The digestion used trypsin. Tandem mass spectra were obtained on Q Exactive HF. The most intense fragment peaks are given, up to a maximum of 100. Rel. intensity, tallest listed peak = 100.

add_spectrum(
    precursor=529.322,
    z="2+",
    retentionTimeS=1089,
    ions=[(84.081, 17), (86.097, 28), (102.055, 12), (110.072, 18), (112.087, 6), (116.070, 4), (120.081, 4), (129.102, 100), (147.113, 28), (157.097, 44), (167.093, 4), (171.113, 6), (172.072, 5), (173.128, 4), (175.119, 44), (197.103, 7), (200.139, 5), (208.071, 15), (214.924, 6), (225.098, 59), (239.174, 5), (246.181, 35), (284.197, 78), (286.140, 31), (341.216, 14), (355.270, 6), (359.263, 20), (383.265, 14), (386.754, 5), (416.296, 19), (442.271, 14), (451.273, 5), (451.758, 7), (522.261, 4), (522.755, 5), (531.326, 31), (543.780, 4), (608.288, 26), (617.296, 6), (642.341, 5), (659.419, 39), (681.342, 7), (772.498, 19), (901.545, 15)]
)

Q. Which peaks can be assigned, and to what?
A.
175.119 → y1+ +R
416.296 → y3+ +IK
531.326 → y4+ +D
659.419 → y5+ +K
772.498 → y6+ +L
386.754 → y6++
901.545 → y7+ +E
451.273 → y7++
157.097 → b2+ +GV
286.140 → b3+ +E
642.341 → b6+ +LKD
442.271 → b8++ +IK
129.102 → a2+
84.081 → K-NH3 immonium
86.097 → L/I immonium
102.055 → E immonium
112.087 → R-NH3 immonium

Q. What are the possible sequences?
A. GVELKDIKR
Confidence: 99%

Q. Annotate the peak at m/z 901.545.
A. m/z 901.545 is due to y7+, that is, the last 7 residues (ELKDIKR), charge 1+.

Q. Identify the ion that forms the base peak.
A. Assignment for m/z 129.102: a2+, i.e. the first 2 residues (GV), charge 1+, minus CO.

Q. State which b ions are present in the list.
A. b2, b3, b6 and b8.

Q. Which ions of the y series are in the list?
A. y1, y3, y4, y5, y6 and y7.